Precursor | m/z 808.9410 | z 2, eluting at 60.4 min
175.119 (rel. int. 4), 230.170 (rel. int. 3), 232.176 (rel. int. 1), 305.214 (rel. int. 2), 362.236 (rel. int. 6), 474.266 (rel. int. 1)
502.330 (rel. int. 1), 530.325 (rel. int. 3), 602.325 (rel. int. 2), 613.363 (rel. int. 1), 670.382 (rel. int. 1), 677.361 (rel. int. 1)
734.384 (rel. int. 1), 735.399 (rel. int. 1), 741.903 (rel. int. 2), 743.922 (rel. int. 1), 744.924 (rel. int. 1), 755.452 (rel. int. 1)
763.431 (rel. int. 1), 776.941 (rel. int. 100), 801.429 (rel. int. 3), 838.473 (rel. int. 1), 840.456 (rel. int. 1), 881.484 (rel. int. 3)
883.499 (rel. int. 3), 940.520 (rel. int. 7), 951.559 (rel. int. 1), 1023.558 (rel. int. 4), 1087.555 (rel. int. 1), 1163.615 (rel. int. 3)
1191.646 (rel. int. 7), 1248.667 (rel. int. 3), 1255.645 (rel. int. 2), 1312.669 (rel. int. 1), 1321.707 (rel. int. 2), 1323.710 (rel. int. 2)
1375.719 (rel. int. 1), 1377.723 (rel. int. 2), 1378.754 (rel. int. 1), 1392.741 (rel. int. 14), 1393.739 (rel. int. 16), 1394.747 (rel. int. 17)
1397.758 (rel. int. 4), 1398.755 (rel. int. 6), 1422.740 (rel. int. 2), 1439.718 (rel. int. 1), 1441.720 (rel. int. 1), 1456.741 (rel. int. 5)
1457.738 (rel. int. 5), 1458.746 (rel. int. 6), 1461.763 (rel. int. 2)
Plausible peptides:
1. [+304.2071]-GPAM[+15.9949]GPALGAGIER (confidence 90%)
Chemical formula: C63[13C]7H118N18[15N]2O21S
Theoretical neutral mass: 1615.8677 Da
Mass error: -0.1 ppm
Matched intensity: 57%
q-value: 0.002
Protein's organism: Homo sapiens
Ion assignments:
175.119 (rel. int. 4) <y(1)>, 230.170 (rel. int. 3) <n/a>, 232.176 (rel. int. 1) <n/a>, 305.214 (rel. int. 2) <cleaved tag>, 362.236 (rel. int. 6) <b(1)>, 474.266 (rel. int. 1) <y(4)>
502.330 (rel. int. 1) <a(3)>, 530.325 (rel. int. 3) <b(3)>, 602.325 (rel. int. 2) <y(6)>, 613.363 (rel. int. 1) <b(4)-64>, 670.382 (rel. int. 1) <b(5)-64>, 677.361 (rel. int. 1) <b(4)>
734.384 (rel. int. 1) <b(5)>, 735.399 (rel. int. 1) <n/a>, 741.903 (rel. int. 2) <n/a>, 743.922 (rel. int. 1) <n/a>, 744.924 (rel. int. 1) <n/a>, 755.452 (rel. int. 1) <n/a>
763.431 (rel. int. 1) <n/a>, 776.941 (rel. int. 100) <precursor-64^2+>, 801.429 (rel. int. 3) <n/a>, 838.473 (rel. int. 1) <b(7)-64>, 840.456 (rel. int. 1) <n/a>, 881.484 (rel. int. 3) <n/a>
883.499 (rel. int. 3) <y(9)>, 940.520 (rel. int. 7) <y(10)>, 951.559 (rel. int. 1) <b(8)-64>, 1023.558 (rel. int. 4) <y(11)-64>, 1087.555 (rel. int. 1) <y(11)>, 1163.615 (rel. int. 3) <n/a>
1191.646 (rel. int. 7) <y(13)-64>, 1248.667 (rel. int. 3) <n/a>, 1255.645 (rel. int. 2) <y(13)>, 1312.669 (rel. int. 1) <n/a>, 1321.707 (rel. int. 2) <n/a>, 1323.710 (rel. int. 2) <n/a>
1375.719 (rel. int. 1) <n/a>, 1377.723 (rel. int. 2) <n/a>, 1378.754 (rel. int. 1) <n/a>, 1392.741 (rel. int. 14) <n/a>, 1393.739 (rel. int. 16) <n/a>, 1394.747 (rel. int. 17) <n/a>
1397.758 (rel. int. 4) <n/a>, 1398.755 (rel. int. 6) <n/a>, 1422.740 (rel. int. 2) <n/a>, 1439.718 (rel. int. 1) <n/a>, 1441.720 (rel. int. 1) <n/a>, 1456.741 (rel. int. 5) <n/a>
1457.738 (rel. int. 5) <n/a>, 1458.746 (rel. int. 6) <n/a>, 1461.763 (rel. int. 2) <n/a>

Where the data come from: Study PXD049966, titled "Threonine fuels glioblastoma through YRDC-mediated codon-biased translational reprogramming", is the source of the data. Sample source (organism): Homo sapiens. Experimental condition: strain: GSC456; material: glioblastoma stem cells; health: glioblastoma; fraction: 04. Digestion enzyme: trypsin. The peptide ions were fragmented by HCD; the mass spectrometer was Orbitrap Fusion Lumos.